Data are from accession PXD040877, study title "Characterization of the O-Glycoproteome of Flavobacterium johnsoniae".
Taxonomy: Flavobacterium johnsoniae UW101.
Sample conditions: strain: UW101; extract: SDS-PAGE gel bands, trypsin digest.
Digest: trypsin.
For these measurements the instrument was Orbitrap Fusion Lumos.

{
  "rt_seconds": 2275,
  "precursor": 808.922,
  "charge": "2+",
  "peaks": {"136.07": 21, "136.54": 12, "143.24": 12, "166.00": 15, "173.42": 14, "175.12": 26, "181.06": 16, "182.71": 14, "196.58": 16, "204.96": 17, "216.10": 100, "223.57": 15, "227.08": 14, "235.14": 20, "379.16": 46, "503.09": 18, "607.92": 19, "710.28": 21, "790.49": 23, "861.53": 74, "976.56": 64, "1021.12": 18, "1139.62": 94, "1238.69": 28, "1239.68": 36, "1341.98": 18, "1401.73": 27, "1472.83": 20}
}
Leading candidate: SQYVYDAGFIK(cam)LR (medium, 70%)
Neutral mass: 1615.829 Da
Matched peaks:
Y immonium: 136.07
y1: 175.12
b2: 216.10
b3: 379.16
y6: 790.49
y7: 861.53
y8: 976.56
y9: 1139.62
y10: 1238.69
y11: 1401.73